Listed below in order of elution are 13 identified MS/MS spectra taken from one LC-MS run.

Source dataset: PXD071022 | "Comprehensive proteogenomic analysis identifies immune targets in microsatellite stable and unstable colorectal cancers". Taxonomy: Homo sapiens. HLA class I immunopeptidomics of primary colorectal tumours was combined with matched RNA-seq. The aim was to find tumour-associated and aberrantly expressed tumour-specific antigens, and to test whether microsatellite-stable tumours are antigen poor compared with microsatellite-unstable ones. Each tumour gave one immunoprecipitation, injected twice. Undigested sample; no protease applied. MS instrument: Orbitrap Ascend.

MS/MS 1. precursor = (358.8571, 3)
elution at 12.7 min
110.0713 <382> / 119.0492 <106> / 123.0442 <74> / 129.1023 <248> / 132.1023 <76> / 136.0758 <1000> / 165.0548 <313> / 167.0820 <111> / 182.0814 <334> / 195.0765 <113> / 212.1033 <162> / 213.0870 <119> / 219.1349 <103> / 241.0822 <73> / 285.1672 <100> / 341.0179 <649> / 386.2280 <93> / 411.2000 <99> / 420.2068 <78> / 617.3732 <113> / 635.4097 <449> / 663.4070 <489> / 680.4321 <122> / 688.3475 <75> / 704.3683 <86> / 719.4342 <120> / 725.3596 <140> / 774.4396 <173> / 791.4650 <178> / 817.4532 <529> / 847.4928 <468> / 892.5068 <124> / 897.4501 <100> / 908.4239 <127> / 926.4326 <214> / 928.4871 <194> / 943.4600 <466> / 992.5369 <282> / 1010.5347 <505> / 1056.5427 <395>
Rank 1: QEAERKNSL (almost certain)
From protein: Nuclear mitotic apparatus protein 1 (NUMA1, Q14980) | Neutral mass: 1073.549 Da | Order not shown by the fragments: Q1-E2, A3-E4, R5-N7
Explained peaks:
132.10 → y_1+
219.13 → y_2+
241.08 → b_2-NH3+
420.21 → b_7-NH3++
617.37 → y_5+
725.36 → b_6-NH3+
817.45 → y_7+
926.43 → b_8-NH3+
928.49 → y_8-H2O+
943.46 → b_8+

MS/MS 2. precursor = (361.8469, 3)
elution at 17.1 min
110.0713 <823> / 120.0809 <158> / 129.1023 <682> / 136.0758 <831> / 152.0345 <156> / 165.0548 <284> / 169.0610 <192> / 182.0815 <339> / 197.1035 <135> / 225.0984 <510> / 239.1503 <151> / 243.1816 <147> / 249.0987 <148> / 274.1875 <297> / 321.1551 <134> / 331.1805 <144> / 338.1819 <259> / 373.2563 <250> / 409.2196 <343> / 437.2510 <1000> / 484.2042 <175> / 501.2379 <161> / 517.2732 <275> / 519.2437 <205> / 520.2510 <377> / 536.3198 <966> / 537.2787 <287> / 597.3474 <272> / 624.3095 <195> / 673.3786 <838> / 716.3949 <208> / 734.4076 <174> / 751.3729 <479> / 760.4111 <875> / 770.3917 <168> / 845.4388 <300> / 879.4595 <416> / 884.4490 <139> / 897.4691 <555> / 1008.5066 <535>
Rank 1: KAMESQRAY (almost certain)
Neutral mass: 1082.519 Da | Order not shown by the fragments: K1-M3, R7-A8
Explained peaks:
136.08 → Y immonium
182.08 → y_1+
331.18 → b_3+
409.22 → y_3+
520.25 → y_4-NH3+
537.28 → y_4+
624.31 → y_5+
884.45 → b_8-H2O+
Another precursor seems to contribute: GQHSHVVRY (3+), giving y_2+ 338.18, y_3+ 437.25, y_4+ 536.32, y_5+ 673.38, y_6+ 760.41, y_7+ 897.47

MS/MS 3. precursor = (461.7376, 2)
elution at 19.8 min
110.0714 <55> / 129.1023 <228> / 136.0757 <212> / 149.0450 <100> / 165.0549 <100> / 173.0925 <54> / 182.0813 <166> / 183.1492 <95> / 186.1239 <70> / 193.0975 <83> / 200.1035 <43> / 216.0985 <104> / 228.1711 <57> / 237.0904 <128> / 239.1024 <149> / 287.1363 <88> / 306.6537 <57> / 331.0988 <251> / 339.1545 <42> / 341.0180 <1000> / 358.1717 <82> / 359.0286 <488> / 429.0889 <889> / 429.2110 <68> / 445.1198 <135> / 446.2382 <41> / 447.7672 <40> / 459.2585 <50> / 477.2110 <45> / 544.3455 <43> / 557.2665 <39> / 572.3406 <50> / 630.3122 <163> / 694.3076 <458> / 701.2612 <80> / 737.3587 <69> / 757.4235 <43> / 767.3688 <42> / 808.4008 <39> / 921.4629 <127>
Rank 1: GKSSVINAM[Oxidation] (highly likely)
From protein: Mitofusin-1 (MFN1, Q8IWA4) | Neutral mass: 921.461 Da | Order not shown by the fragments: G1-K2, S3-V5
Explained peaks:
173.09 → y_2-CH4SO+
186.12 → b_2+
237.09 → y_2+
459.26 → b_5+
544.35 → a_6+
572.34 → b_6+
737.36 → y_7+
757.42 → b_8+
Another precursor seems to contribute: SQAAAQQGY (2+), giving y_1+ 182.08, b_2+ 216.10, y_2+ 239.10, b_3+ 287.14, b_4+ 358.17, b_5+ 429.21, b_6+ 557.27

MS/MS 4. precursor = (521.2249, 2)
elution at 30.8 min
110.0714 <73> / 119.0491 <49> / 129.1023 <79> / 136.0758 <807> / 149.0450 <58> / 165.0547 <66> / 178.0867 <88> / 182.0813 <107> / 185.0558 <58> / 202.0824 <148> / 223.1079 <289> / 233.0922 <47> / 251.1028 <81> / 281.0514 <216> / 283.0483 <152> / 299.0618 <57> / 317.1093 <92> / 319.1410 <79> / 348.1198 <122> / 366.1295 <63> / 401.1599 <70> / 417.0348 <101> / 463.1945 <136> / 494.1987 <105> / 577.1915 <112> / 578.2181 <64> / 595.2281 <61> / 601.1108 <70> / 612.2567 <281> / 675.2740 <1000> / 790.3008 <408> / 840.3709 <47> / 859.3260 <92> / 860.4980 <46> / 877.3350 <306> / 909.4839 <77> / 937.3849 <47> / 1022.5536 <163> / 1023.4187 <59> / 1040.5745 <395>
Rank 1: NSDIPNHNM (highly likely)
From protein: Pleckstrin homology domain-containing family A member 6 (PLEKHA6, Q9Y2H5) | Neutral mass: 1040.435 Da | Order not shown by the fragments: N1-S2, P5-N6, H7-M9
Explained peaks:
110.07 → H immonium
185.06 → b_2-NH3+
202.08 → b_2+
317.11 → b_3+
401.16 → y_3+
595.23 → y_5-NH3+
612.26 → y_5+
840.37 → y_7+
Another precursor seems to contribute: YSDPDSGHY (2+), giving y_1+ 182.08, b_2+ 251.10, y_2+ 319.14, b_3+ 366.13, y_4+ 463.19, y_5+ 578.22, y_6+ 675.27, y_7+ 790.30, b_8+ 859.33, y_8+ 877.34

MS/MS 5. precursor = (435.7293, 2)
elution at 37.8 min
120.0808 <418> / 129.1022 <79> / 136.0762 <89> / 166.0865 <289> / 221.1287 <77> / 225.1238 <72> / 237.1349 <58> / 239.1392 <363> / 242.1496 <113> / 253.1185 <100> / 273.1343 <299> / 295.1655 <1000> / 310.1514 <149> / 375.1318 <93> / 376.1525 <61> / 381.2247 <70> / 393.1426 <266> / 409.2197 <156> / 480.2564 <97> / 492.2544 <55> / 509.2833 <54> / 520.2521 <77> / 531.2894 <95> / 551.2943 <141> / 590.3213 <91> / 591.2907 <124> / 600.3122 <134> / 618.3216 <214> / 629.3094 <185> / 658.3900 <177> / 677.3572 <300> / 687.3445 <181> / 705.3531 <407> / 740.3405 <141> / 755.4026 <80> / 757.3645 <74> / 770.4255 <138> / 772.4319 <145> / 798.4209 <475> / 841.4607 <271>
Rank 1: IQATHVAM (highly likely)
From protein: Tectonic-2 (TCTN2, Q96GX1) | Neutral mass: 869.444 Da | Order not shown by the fragments: A3-H5, V6-M8
Explained peaks:
225.12 → b_2-NH3+
242.15 → b_2+
551.29 → b_5+
629.31 → y_6+
740.34 → y_7-NH3+
757.36 → y_7+

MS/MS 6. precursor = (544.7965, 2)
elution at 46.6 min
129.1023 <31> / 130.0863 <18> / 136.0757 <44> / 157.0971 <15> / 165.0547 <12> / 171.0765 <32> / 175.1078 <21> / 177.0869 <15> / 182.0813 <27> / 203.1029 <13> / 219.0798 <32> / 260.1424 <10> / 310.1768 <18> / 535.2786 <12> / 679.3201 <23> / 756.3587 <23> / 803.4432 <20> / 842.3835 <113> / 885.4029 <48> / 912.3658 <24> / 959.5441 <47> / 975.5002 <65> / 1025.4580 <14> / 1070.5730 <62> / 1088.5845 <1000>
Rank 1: ERFAERPAL (highly likely)
From protein: Protein phosphatase 1 regulatory subunit 12C (PPP1R12C, Q9BZL4) | Neutral mass: 1087.578 Da | Order not shown by the fragments: F3-L9
Explained peaks:
803.44 → y_7+
959.54 → y_8+
1088.58 → precursor+

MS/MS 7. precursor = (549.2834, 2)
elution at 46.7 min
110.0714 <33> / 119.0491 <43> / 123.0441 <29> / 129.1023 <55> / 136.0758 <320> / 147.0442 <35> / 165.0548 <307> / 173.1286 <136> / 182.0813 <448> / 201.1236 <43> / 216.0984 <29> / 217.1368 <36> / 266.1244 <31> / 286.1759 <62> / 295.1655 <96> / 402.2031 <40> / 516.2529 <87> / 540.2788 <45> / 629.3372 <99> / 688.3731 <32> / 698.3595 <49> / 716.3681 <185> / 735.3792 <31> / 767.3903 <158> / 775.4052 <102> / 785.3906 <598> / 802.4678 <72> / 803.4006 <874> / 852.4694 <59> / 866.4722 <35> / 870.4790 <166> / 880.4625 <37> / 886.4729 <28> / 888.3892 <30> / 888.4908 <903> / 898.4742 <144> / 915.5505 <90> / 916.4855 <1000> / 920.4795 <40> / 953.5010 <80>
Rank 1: SGSQRISSIY (almost certain)
From protein: Structural maintenance of chromosomes protein 1A (SMC1A, Q14683) | Neutral mass: 1096.552 Da | Order not shown by the fragments: S1-G2, Q4-R5
Explained peaks:
136.08 → Y immonium
173.13 → internal IS-CO
182.08 → y_1+
201.12 → internal IS
216.10 → internal SQ
295.17 → y_2+
402.20 → b_8++
516.25 → b_5+
540.28 → precursor-H2O++
629.34 → b_6+
688.37 → a_7+
698.36 → b_7-H2O+
716.37 → b_7+
775.41 → a_8+
785.39 → b_8-H2O+
803.40 → b_8+
866.47 → y_7+
888.49 → a_9+
898.47 → b_9-H2O+
916.49 → b_9+
953.50 → y_8+

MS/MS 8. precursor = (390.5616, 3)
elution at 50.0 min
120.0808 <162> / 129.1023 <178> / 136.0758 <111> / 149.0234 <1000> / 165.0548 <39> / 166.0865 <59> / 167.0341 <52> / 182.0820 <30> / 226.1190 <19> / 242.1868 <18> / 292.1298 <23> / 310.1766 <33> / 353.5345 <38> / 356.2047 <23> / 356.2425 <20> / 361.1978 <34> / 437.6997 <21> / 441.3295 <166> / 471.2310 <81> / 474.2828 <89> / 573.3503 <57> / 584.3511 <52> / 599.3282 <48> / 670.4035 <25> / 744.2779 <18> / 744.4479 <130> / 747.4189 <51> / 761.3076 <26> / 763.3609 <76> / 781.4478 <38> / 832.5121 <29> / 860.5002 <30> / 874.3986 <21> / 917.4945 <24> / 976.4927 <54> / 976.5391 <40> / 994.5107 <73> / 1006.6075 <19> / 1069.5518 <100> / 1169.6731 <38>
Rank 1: RKAIDYIKY (highly likely)
From protein: Sterol regulatory element-binding protein 2 (SREBF2, Q12772) | Neutral mass: 1168.663 Da | Order not shown by the fragments: R1-A3, I4-D5
Explained peaks:
136.08 → Y immonium
182.08 → y_1+
310.18 → y_2+
356.24 → b_3+
584.35 → b_5+
747.42 → b_6+
832.51 → a_7+
860.50 → b_7+
1169.67 → precursor+
Another precursor seems to contribute: RQADKVWRL (3+), giving b_3+ 356.20, b_4+ 471.23, y_3+ 474.28, y_4+ 573.35, b_5+ 599.33

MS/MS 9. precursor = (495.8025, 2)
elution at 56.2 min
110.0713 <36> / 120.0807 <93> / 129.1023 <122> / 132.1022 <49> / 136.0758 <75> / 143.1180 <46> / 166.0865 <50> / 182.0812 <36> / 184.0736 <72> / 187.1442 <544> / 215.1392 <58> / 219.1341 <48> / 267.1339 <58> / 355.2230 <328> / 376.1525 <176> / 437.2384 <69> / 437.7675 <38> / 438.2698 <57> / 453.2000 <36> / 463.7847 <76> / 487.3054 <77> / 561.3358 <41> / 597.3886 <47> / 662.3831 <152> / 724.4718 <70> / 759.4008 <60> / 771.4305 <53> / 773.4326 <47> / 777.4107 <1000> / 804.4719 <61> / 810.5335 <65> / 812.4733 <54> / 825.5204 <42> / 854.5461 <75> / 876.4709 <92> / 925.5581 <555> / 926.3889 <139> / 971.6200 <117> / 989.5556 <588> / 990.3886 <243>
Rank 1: KKPTGLVTF (highly likely)
From protein: Poly(ADP-ribose) glycohydrolase (PARG, Q86W56) | Neutral mass: 989.590 Da | Order not shown by the fragments: K1-V7
Explained peaks:
120.08 → F immonium
166.09 → y_1+
267.13 → y_2+
438.27 → b_4-NH3+
724.47 → b_7+
825.52 → b_8+

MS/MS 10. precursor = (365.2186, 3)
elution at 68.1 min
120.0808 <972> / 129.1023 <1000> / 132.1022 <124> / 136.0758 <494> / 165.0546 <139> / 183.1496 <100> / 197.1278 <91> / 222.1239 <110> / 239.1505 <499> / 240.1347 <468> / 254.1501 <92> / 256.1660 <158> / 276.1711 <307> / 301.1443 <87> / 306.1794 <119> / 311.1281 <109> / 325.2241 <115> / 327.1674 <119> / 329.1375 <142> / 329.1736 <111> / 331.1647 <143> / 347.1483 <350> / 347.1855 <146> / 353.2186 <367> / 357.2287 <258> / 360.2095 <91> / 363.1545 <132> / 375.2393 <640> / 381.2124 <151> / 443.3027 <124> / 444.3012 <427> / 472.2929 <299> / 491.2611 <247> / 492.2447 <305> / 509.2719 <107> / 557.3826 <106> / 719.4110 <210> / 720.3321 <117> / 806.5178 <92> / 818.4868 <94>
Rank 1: FKVPLQKSF (almost certain)
From protein: RNA/RNP complex-1-interacting phosphatase (DUSP11, O75319) | Neutral mass: 1092.634 Da | Order not shown by the fragments: F1-K2, K7-F9
Explained peaks:
120.08 → F immonium
276.17 → b_2+
325.22 → internal KVP
357.23 → b_3-H2O+
360.21 → y_6++
375.24 → b_3+
381.21 → y_3+
444.30 → a_4+
472.29 → b_4+
491.26 → y_4-H2O+
492.24 → y_4-NH3+
509.27 → y_4+
719.41 → y_6+
818.49 → y_7+

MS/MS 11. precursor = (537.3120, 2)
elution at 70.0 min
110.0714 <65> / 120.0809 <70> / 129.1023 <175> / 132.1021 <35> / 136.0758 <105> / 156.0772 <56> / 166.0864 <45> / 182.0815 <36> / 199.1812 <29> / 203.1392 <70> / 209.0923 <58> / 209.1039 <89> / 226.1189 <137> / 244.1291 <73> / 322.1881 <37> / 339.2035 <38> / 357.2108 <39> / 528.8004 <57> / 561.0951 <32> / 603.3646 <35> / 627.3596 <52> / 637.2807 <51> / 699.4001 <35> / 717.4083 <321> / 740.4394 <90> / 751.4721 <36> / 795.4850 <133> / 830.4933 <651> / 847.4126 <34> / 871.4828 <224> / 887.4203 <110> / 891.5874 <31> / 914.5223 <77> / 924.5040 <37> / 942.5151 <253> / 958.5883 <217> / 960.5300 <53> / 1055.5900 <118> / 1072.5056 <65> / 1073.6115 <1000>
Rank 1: DKLNRIMAL (almost certain)
From protein: Cytoplasmic dynein 1 heavy chain 1 (DYNC1H1, Q14204) | Neutral mass: 1072.609 Da | Order not shown by the fragments: none
Explained peaks:
132.10 → y_1+
203.14 → y_2+
226.12 → b_2-H2O+
244.13 → b_2+
339.20 → b_3-H2O+
357.21 → b_3+
528.80 → precursor-NH3++
603.36 → y_5+
627.36 → b_5+
717.41 → y_6+
740.44 → b_6+
830.49 → y_7+
871.48 → b_7+
914.52 → a_8+
924.50 → b_8-H2O+
942.52 → b_8+
958.59 → y_8+
1073.61 → precursor+

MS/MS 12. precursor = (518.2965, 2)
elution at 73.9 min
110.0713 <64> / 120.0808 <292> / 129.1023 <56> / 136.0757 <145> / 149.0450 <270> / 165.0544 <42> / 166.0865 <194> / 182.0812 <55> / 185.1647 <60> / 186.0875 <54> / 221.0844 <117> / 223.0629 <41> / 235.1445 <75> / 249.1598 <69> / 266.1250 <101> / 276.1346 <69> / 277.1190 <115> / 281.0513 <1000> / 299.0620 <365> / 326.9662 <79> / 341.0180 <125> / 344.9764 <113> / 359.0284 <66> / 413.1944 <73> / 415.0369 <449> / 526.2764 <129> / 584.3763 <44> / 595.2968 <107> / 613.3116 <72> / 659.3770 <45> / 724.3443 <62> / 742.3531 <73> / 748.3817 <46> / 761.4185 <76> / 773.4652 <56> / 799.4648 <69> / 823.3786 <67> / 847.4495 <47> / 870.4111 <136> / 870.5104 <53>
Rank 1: KQTLLTNAF (highly likely)
From protein: Kinetochore-associated protein 1 (KNTC1, P50748) | Neutral mass: 1034.578 Da | Order not shown by the fragments: K1-L5, T6-N7
Explained peaks:
120.08 → F immonium
166.09 → y_1+
584.38 → b_5+
761.42 → y_7-H2O+
799.46 → b_7+
870.51 → b_8+

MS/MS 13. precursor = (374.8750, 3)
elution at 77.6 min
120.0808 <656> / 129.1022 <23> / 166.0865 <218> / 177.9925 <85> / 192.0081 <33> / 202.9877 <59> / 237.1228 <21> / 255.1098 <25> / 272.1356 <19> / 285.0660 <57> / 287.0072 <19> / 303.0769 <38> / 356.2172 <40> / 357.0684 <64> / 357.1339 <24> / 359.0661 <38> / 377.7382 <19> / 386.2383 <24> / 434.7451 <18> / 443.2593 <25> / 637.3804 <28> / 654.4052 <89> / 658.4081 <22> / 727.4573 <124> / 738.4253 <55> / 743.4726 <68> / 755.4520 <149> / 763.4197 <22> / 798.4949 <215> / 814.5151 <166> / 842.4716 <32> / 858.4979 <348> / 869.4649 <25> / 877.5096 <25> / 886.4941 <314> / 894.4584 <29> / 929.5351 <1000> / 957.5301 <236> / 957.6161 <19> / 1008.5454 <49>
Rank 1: DRLLRTMAF (almost certain)
From protein: Protein zyg-11 homolog B (ZYG11B, Q9C0D3) | Neutral mass: 1121.603 Da | Order not shown by the fragments: D1-R2, L3-R5
Explained peaks:
120.08 → F immonium
166.09 → y_1+
237.12 → y_2+
255.11 → b_2-NH3+
272.14 → b_2+
434.75 → b_7-H2O++
637.38 → b_5-NH3+
654.41 → b_5+
727.46 → a_6+
738.43 → b_6-NH3+
755.45 → b_6+
858.50 → a_7+
869.46 → b_7-NH3+
886.49 → b_7+
929.54 → a_8+
957.53 → b_8+